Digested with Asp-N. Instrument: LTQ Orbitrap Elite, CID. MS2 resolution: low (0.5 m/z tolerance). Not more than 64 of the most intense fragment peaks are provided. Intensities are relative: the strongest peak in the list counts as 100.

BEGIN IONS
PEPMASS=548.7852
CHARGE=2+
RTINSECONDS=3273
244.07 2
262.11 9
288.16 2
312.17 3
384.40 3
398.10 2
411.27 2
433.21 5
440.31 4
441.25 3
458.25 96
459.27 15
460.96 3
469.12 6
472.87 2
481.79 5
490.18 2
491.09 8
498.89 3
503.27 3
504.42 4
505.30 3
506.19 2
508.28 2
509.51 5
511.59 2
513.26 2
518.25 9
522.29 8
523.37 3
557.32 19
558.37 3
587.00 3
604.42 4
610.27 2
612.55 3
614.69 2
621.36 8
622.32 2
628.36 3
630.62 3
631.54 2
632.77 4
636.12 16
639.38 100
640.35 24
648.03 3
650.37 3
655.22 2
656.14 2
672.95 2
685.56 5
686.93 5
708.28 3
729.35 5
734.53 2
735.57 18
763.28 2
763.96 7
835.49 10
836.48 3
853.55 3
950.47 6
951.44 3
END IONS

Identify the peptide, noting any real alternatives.
1) DKGPAAVPVDQ: almost certain

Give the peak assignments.
y2 = 262.11 | y4-H2O = 440.31 | y4 = 458.25 | y4 isotope = 459.27 | b6-H2O = 522.29 | y5 = 557.32 | y5 isotope = 558.37 | b7-H2O = 621.36 | y6 = 628.36 | b7 = 639.38 | b7 isotope = 640.35 | b9 = 835.49 | y9 = 853.55 | b10 = 950.47 | b10 isotope = 951.44

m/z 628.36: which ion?
The ion at m/z 628.36 is y6, corresponding to the last 6 residues (AVPVDQ), charge 1+.

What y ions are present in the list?
y2, y4, y5, y6 and y9.

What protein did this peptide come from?
ATP-dependent RNA helicase ded1 (ded1, O13370), residues 233 to 243.

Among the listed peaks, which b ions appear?
b7, b9 and b10.